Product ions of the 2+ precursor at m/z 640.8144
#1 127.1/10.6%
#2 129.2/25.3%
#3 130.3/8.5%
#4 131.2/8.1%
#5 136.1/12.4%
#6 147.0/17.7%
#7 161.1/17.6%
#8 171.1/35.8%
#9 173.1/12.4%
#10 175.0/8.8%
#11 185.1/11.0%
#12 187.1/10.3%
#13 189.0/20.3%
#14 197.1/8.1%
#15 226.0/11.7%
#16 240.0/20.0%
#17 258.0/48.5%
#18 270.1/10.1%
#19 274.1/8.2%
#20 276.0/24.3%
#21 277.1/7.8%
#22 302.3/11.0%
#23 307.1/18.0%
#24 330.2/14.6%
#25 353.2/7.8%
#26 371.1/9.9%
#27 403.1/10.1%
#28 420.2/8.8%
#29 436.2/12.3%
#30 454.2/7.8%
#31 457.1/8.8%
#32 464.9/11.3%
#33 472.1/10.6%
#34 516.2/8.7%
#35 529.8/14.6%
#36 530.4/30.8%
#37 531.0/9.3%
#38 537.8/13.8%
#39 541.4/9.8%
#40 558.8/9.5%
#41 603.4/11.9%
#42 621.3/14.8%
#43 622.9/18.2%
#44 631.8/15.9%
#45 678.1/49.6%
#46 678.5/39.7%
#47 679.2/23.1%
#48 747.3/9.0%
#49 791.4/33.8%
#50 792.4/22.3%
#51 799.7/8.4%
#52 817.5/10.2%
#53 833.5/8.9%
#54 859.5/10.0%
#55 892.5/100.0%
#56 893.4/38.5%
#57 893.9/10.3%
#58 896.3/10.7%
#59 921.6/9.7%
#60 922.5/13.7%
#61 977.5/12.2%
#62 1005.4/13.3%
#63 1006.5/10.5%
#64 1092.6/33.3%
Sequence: TSSLTLGSEEEK [99%]
Modifications: none
Theoretical neutral mass: 1279.6143 Da
Precursor error: -0.1 ppm
Backbone bonds with an ion: 7 of 11
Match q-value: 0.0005
Neutral mass: 1279.614 Da
Order not fixed by the main ion series: T1-S2, S3-L4
Annotated peaks:
147.0: y_1
161.1: a_2
171.1: b_2-H2O
189.0: b_2
258.0: b_3-H2O
276.0: b_3 or y_2
371.1: b_4-H2O
472.1: b_5-H2O
516.2: y_4-H2O
603.4: b_6
621.3: y_5
631.8: precursor-H2O^2
678.1: y_6
747.3: b_8
791.4: y_7
792.4: y_7 iso1
892.5: y_8
893.4: y_8 iso1
1005.4: y_9 or b_10
1092.6: y_10

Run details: Origin (species): Arabidopsis thaliana. Conditions of this sample: material: seedlings (2-week-old); extract: anti-GFP immunoprecipitate. Enzyme: trypsin. What were the spectra measured on? Orbitrap Fusion. Fragments were measured at unit resolution, so match them within 0.5 m/z.